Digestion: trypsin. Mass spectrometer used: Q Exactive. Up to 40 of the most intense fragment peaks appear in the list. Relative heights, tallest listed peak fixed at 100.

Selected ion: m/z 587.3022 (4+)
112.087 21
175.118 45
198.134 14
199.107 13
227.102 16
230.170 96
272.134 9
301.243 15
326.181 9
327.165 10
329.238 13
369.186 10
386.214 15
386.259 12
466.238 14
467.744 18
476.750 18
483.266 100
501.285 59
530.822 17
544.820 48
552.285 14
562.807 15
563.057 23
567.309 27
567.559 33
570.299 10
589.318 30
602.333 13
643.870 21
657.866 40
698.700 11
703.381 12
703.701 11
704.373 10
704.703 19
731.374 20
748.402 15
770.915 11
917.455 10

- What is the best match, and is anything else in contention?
  [TMT6plex]-VGDTEK[TMT6plex]PEPERS[Phospho]PPNR [0.99]

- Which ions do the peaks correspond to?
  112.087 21 immonium R-NH3
175.118 45 y1
198.134 14 ?
199.107 13 int. PE-CO
227.102 16 int. PE
230.170 96 cleaved tag
272.134 9 y2-NH3
301.243 15 a1
326.181 9 ?
327.165 10 ?
329.238 13 b1
369.186 10 y3-NH3
386.214 15 y3
386.259 12 b2
466.238 14 y4-NH3
467.744 18 y8-H3PO4++
476.750 18 ?
483.266 100 y4
501.285 59 b3
530.822 17 ?
544.820 48 b6++
552.285 14 y5-H3PO4
562.807 15 prec-H3PO4++++
563.057 23 prec-H3PO4++++ isotope
567.309 27 ?
567.559 33 ?
570.299 10 ?
589.318 30 ?
602.333 13 b4
643.870 21 ?
657.866 40 b8++
698.700 11 ?
703.381 12 a5
703.701 11 ?
704.373 10 ?
704.703 19 ?
731.374 20 b5
748.402 15 ?
770.915 11 b10++
917.455 10 ?

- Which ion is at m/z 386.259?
  Peak m/z 386.259 -> b2: the first 2 residues (VG), charge 1+.

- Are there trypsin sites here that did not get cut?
  1, C-terminal to R11.

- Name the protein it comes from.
  Splicing factor C9orf78 (C9orf78, Q9NZ63), residues 250 to 265.

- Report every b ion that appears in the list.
  b1, b2, b3, b4, b5, b6, b8 and b10.